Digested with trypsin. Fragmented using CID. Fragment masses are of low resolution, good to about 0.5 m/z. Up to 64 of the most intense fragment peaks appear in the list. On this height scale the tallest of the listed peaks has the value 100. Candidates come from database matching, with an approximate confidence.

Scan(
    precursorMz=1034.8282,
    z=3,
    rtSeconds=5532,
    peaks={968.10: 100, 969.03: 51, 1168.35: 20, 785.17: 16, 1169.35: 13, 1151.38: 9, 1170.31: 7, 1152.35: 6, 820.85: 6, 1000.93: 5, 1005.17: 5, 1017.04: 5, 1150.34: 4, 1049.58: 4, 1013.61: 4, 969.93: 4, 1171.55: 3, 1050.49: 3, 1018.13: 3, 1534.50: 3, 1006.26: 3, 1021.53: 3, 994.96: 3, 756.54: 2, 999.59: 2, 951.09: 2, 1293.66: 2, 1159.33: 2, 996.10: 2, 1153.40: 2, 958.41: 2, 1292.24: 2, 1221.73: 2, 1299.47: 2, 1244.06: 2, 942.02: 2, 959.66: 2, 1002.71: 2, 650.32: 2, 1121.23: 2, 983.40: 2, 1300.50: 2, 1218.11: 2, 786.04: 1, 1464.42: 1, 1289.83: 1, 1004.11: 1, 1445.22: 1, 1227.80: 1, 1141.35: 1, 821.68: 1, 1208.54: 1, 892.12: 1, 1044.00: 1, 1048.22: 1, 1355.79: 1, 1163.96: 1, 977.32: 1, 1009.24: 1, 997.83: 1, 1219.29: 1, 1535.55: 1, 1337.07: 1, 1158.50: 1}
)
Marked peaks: 968.10 y19^2 | 1168.35 b9 | 785.17 y15^2 | 1169.35 b9 13C | 1151.38 b9-NH3 | 1152.35 b9-NH3 13C | 1005.17 b8 | 1150.34 b9-H2O | 1049.58 y20^2 | 1534.50 b13 | 1006.26 b8 13C | 1535.55 b13 13C
Suggested sequence: [+57.0215]-SDLFQEDLYPPTAGPDPALTAEEWLGGR
Conf.: 30%